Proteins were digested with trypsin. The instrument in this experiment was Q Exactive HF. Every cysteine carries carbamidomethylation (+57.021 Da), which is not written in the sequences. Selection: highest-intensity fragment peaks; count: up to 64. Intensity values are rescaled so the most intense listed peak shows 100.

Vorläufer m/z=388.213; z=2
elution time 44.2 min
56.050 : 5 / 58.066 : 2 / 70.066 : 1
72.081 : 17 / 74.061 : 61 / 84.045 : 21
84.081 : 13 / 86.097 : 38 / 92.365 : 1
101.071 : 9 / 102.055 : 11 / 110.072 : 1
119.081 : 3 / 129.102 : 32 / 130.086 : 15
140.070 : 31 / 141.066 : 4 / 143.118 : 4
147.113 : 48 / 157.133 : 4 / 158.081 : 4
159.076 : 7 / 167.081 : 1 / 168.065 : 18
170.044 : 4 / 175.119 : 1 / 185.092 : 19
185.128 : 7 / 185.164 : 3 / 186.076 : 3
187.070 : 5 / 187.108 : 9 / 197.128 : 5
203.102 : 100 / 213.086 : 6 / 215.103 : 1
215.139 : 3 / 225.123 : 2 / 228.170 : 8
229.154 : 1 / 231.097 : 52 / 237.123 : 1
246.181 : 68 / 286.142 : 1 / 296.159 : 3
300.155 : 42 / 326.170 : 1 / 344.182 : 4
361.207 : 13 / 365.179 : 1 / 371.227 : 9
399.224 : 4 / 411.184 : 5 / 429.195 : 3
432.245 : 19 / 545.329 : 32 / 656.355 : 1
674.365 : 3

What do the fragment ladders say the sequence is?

The 2+ precursor at m/z 388.213 corresponds to a neutral mass of 774.411 Da.

y ladder from the C-terminus, baseline water + proton = 19.018:
y1 147.113: +128.095 = K
y2 246.181: +99.068 = V
y3 361.207: +115.026 = D
y4 432.245: +71.038 = A
y5 545.329: +113.084 = L/I
y6 674.365: +129.036 = E
The gap from the last y ion to the whole peptide (MH+) is 101.05, which corresponds to T

b ladder as read from the N-terminus, with a proton (1.007) as the base:
b2 231.097: +230.090 = a gap consistent with E + T, or M + V
b3 344.182: +113.085 = L/I

The peptide in the match is TELADVK, at 774.412 Da by calculation. The steps do not tell L from I, so the letters chosen there are not shown by the ladders.

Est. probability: 99%
Annotated peaks: 72.081 Imm-V, 74.061 a1, 84.045 Imm-E-H2O, 84.081 Imm-K-NH3, 86.097 Imm-L/I, 102.055 Imm-E, 129.102 y1-H2O, 130.086 y1-NH3, 147.113 y1, 157.133 int(LA-CO), 159.076 int(AD-CO), 185.128 int(LA), 187.070 int(AD), 187.108 int(DV-CO), 203.102 a2, 213.086 b2-H2O, 215.103 int(DV), 228.170 y2-H2O, 229.154 y2-NH3, 231.097 b2, 246.181 y2, 300.155 int(LAD), 326.170 b3-H2O, 344.182 b3, 361.207 y3, 399.224 int(LADV), 429.195 int(ELAD), 432.245 y4, 545.329 y5, 656.355 y6-H2O, 674.365 y6